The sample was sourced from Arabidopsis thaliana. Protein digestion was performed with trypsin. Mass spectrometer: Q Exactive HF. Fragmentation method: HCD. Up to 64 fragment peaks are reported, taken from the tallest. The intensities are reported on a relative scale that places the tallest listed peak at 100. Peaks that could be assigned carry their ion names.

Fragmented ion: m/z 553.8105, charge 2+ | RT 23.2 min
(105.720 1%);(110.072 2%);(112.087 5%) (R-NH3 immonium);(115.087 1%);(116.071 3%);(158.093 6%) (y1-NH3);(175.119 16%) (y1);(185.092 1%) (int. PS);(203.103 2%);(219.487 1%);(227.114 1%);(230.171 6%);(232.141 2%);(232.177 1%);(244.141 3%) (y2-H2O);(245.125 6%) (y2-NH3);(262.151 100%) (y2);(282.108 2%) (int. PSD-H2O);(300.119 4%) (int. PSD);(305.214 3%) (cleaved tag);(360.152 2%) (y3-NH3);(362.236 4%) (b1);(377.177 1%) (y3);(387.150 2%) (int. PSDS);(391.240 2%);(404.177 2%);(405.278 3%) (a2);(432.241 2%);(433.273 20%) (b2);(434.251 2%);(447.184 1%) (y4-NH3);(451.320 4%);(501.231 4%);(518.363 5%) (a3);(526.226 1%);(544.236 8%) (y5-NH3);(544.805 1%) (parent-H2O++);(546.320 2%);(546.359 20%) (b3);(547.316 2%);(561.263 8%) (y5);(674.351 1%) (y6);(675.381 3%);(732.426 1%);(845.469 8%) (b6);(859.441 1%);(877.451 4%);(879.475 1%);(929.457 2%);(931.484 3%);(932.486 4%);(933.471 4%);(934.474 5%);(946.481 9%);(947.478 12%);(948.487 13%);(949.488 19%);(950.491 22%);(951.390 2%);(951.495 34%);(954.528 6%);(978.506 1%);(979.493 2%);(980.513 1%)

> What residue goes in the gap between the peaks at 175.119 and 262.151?
Gap of 87.032 observed, consistent with residue mass 87.032 for serine (S).

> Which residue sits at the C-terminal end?
R, that is, arginine.

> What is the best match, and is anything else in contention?
- [+304.2071]-GAIPSDSR	0.99

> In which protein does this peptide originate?
Probable voltage-gated potassium channel subunit beta (KAB1, O23016), residues 222 to 229.

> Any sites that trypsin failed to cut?
None.